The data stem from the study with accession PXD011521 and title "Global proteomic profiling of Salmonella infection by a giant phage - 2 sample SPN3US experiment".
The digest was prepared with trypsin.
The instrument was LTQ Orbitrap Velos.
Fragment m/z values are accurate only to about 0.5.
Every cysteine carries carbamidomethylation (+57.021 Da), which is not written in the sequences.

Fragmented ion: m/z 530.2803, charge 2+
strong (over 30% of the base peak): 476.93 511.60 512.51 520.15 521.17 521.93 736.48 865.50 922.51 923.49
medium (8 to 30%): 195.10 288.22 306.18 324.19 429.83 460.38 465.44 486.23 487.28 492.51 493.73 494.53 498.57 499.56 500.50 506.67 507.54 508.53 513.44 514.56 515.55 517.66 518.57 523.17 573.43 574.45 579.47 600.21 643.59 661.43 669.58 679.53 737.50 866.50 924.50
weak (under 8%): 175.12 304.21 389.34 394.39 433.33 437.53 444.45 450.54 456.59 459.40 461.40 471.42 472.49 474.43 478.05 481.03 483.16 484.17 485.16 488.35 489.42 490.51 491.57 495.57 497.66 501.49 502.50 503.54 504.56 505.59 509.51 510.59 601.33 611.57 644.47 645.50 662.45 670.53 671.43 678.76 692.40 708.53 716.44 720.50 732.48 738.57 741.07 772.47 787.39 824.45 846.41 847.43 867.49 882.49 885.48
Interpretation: HGEYLATLR (prob. 0.99)
Modifications: none
Chemical formula: C47H74N14O14
Theoretical neutral mass: 1058.5509 Da
Bond coverage: 8 of 8
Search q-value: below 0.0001
Precursor neutral mass: 1058.546 Da
Order not fixed by the main ion series: none
Peak assignments: 175.12 is y1, 195.10 is b2, 288.22 is y2, 306.18 is b3-H2O, 324.19 is b3, 389.34 is y3, 460.38 is y4, 461.40 is y4 isotope, 487.28 is b4, 488.35 is b4 isotope, 521.17 is p-H2O 2+, 573.43 is y5, 574.45 is y5 isotope, 600.21 is b5, 736.48 is y6, 737.50 is y6 isotope, 772.47 is b7, 865.50 is y7, 866.50 is y7 isotope, 885.48 is b8, 922.51 is y8, 923.49 is y8 isotope